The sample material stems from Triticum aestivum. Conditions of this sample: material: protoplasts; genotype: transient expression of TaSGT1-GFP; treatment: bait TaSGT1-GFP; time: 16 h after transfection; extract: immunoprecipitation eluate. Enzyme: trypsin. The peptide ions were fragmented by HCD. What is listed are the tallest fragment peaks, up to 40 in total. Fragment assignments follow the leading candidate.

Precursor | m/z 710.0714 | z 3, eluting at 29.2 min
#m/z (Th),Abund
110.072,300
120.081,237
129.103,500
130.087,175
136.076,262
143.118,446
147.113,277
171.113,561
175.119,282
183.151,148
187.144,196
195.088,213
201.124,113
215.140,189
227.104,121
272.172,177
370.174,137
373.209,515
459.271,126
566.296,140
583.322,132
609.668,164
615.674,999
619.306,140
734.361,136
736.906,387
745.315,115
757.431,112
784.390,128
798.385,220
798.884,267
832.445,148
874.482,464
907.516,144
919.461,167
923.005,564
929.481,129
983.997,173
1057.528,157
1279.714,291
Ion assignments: [(147.11, "y1 +K"), (373.21, "y3 +PE"), (1279.71, "y11"), (874.48, "y16^2+"), (923.01, "y17^2+ +P"), (615.67, "y17^3+"), (171.11, "b2 +AV"), (129.10, "y1-H2O"), (130.09, "y1-NH3"), (583.32, "y10-NH3^2+"), (143.12, "a2"), (370.17, "int. PNSA"), (566.30, "int. PPNSAV"), (136.08, "imm. Y")]
Call: AVLPPNSAVPYRPAPPKPEK
Probability correct: 90%
Modified residues: none; Monoisotopic mass: 2127.1841 Da; Error: +3.9 ppm; Protein match: Uncharacterized protein (LOC123189003, A0A3B6AYE9); Protein's organism: Triticum aestivum; Order taken from the database: A1-V2, P5-V9, P10-K17, P18-E19